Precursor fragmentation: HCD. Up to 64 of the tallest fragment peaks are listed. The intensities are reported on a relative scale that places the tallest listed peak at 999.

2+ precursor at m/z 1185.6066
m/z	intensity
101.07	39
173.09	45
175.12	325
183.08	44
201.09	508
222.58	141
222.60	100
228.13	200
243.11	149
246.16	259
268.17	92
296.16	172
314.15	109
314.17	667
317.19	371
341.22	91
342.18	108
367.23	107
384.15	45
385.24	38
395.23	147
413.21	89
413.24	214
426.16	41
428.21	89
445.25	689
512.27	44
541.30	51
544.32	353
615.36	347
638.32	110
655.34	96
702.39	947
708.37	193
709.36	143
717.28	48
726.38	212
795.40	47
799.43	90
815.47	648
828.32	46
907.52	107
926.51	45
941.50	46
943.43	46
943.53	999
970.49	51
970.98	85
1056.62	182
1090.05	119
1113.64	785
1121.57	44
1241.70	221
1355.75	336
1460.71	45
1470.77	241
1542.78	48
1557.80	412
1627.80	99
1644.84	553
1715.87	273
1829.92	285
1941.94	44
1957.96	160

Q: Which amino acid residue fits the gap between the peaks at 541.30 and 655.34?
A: The spacing of 114.04 matches asparagine (N), whose residue mass is 114.04.

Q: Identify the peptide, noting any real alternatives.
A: EAIVQNASSDNQGIQLSAVQAAR
How sure: confident, 99%
Next best: none

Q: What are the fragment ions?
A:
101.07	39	imm Q
173.09	45	a2
175.12	325	y1
183.08	44	b2-H2O
201.09	508	b2
222.58	141	?
222.60	100	?
228.13	200	internal VQ
243.11	149	internal QN
246.16	259	y2
268.17	92	?
296.16	172	b3-H2O
314.15	109	internal QNA
314.17	667	b3
317.19	371	y3
341.22	91	internal IVQ
342.18	108	internal VQN
367.23	107	?
384.15	45	?
385.24	38	a4
395.23	147	b4-H2O
413.21	89	internal VQNA
413.24	214	b4
426.16	41	?
428.21	89	?
445.25	689	y4
512.27	44	?
541.30	51	b5
544.32	353	y5
615.36	347	y6
638.32	110	b6-NH3
655.34	96	b6
702.39	947	y7
708.37	193	b7-H2O
709.36	143	b7-NH3
717.28	48	?
726.38	212	b7
795.40	47	b8-H2O
799.43	90	?
815.47	648	y8
828.32	46	?
907.52	107	?
926.51	45	y9-NH3
941.50	46	?
943.43	46	?
943.53	999	y9
970.49	51	y19-H2O++
970.98	85	y19-NH3++
1056.62	182	y10
1090.05	119	?
1113.64	785	y11
1121.57	44	?
1241.70	221	y12
1355.75	336	y13
1460.71	45	?
1470.77	241	y14
1542.78	48	?
1557.80	412	y15
1627.80	99	y16-NH3
1644.84	553	y16
1715.87	273	y17
1829.92	285	y18
1941.94	44	?
1957.96	160	y19